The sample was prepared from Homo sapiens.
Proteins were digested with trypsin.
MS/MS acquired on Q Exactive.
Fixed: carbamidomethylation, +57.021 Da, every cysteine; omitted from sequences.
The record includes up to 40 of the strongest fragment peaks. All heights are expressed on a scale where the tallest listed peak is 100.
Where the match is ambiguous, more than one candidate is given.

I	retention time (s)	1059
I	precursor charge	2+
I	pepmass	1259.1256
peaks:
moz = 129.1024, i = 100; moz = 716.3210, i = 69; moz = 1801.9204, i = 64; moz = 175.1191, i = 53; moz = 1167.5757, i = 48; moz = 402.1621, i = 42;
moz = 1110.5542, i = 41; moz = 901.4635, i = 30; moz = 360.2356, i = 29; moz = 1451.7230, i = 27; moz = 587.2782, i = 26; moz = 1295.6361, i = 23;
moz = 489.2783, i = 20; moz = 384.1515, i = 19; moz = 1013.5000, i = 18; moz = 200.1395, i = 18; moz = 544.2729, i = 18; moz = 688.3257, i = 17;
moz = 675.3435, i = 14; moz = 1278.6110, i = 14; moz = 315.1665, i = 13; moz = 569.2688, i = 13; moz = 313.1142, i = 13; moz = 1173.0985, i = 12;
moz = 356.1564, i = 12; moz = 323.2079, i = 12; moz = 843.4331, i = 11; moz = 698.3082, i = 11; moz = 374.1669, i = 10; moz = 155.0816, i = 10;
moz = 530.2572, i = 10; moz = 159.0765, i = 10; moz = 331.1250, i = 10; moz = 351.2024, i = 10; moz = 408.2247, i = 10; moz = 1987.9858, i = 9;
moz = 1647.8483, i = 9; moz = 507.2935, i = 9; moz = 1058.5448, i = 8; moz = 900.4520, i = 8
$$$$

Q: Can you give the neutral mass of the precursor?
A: 2516.237 Da. Working: subtract the proton mass 1.00728 from the m/z, then multiply by 2.

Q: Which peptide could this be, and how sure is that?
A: GDTGAKGEPGPVGVQGPP[Oxidation]GPAGEEGKR (0.90)

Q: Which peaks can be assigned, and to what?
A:
y1: 175.1191
y3: 360.2356
y4: 489.2783
y6: 675.3435
y8: 843.4331
y9: 900.4520
y10: 1013.5000
y11: 1110.5542
y12: 1167.5757
y13: 1295.6361
y15: 1451.7230
y17: 1647.8483
y19: 1801.9204
y19²⁺: 901.4635
y21: 1987.9858
y22²⁺: 1058.5448
y25²⁺: 1173.0985
b4: 331.1250
b5: 402.1621
b6: 530.2572
b7: 587.2782
b8: 716.3210
y13-NH3: 1278.6110
b4-H2O: 313.1142
b5-H2O: 384.1515
b7-H2O: 569.2688
b8-H2O: 698.3082
a5: 374.1669
a8: 688.3257
int(PG): 155.0816
int(TG): 159.0765
int(AK): 200.1395
int(KGE): 315.1665
int(PGPV): 351.2024
int(PGPVG): 408.2247
int(PGPVGV): 507.2935

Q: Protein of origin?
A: Collagen alpha-1(I) chain (COL1A1, P02452), residues 443 to 469.

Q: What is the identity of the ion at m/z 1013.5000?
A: The signal at m/z 1013.5000 corresponds to y10, namely the last 10 residues (PGPAGEEGKR), charge 1+.

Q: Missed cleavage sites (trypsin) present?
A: The count is 2, after K6 and K26.

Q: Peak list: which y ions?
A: y1, y3, y4, y6, y8, y9, y10, y11, y12, y13, y15, y17, y19, y21, y22 and y25.